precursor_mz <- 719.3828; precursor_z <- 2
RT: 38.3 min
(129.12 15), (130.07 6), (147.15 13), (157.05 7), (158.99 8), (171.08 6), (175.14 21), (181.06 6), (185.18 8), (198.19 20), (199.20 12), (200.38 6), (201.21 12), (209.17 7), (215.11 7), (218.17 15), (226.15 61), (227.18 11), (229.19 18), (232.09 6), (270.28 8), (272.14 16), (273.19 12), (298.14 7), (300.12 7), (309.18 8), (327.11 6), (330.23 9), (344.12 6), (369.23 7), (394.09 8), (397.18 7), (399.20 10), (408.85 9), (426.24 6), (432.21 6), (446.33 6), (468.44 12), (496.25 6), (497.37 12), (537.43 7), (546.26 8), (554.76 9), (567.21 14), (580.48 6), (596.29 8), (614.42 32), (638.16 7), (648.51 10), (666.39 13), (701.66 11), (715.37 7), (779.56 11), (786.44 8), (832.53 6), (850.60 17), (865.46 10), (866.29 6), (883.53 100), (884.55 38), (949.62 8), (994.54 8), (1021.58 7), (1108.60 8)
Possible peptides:
#1 LDTPQPATPEAVAK - 99%
Modified residues: none; Calculated monoisotopic mass: 1436.7511 Da; Precursor mass error: -0.0 ppm; Explained intensity: 43%; Backbone bonds with an ion: 8 of 13; From protein: Polyphosphate glucokinase (MSMEG_2760, A0QW03); Protein positions: 50-63; Protein's organism: Mycolicibacterium smegmatis; Measured neutral mass: 1436.751 Da; Stretches of unproven order: L1-D2, P4-Q5, P9-V12
Fragment annotation:
129.12  y1-H2O
147.15  y1
201.21  a2 or y2-NH3
218.17  y2
229.19  b2
330.23  b3
399.20  a4
497.37  y10-H2O²⁺
537.43  b5-H2O
554.76  y11²⁺
614.42  y6
715.37  y7
786.44  y8
865.46  y9-H2O
866.29  y9-H2O M+1
883.53  y9
884.55  y9 M+1
994.54  y10-NH3
1108.60  y11

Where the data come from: Sampled organism(s): Mycolicibacterium smegmatis. Experimental condition: material: whole cells; medium: Middlebrook 7H9; time: mid-exponential phase (OD600 0.8); genotype: wild type. Protease used: trypsin. Analysis was carried out on Orbitrap Fusion. Fragment m/z values are accurate only to about 0.5.